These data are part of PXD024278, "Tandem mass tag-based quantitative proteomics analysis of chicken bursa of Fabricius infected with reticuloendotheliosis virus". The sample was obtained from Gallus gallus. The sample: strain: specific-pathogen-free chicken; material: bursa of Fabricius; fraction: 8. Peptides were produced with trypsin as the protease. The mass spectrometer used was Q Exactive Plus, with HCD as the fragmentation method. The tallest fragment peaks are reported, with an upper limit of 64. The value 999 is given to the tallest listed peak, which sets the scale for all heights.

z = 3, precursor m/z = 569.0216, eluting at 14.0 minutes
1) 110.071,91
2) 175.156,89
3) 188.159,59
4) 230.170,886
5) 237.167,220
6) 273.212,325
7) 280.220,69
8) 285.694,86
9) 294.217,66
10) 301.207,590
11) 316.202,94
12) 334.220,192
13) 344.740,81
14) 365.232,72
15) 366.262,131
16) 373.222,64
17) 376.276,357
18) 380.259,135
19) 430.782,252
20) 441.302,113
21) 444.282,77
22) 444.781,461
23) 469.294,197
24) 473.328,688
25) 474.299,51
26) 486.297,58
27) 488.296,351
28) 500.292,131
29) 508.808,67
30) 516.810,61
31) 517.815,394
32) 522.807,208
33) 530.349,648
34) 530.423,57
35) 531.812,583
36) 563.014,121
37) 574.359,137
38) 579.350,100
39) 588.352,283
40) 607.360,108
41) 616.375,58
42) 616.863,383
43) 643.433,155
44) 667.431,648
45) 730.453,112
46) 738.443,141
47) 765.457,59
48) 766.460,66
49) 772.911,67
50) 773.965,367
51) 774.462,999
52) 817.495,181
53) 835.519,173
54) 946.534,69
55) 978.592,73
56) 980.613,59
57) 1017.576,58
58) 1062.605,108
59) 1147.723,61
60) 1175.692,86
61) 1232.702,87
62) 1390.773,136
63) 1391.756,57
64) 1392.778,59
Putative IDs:
1. (tmt)-K(tmt)TAESSLGPK(tmt) 0.99
Modifications: a TMT 6/10/11-plex tag on the N-terminus, a TMT 6/10/11-plex tag on K1 and a TMT 6/10/11-plex tag on K10; Molecular formula: C67[13C]12H136N15[15N]3O22; Calculated mass: 1704.0390 Da; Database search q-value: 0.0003; Taxon: Gallus gallus
Peak assignments: 376.276 is y1; 473.328 is y2; 237.167 is y2 2+; 530.349 is y3; 643.433 is y4; 817.495 is y6; 946.534 is y7; 1017.576 is y8; 294.217 is b1 2+; 344.740 is b2 2+; 380.259 is b3 2+; 444.781 is b4 2+; 488.296 is b5 2+; 1062.605 is b6; 531.812 is b6 2+; 1175.692 is b7; 588.352 is b7 2+; 616.863 is b8 2+; 500.292 is y8-H2O 2+; 522.807 is b6-H2O 2+; 579.350 is b7-H2O 2+; 563.014 is parent-H2O 3+; 230.170 is intact tag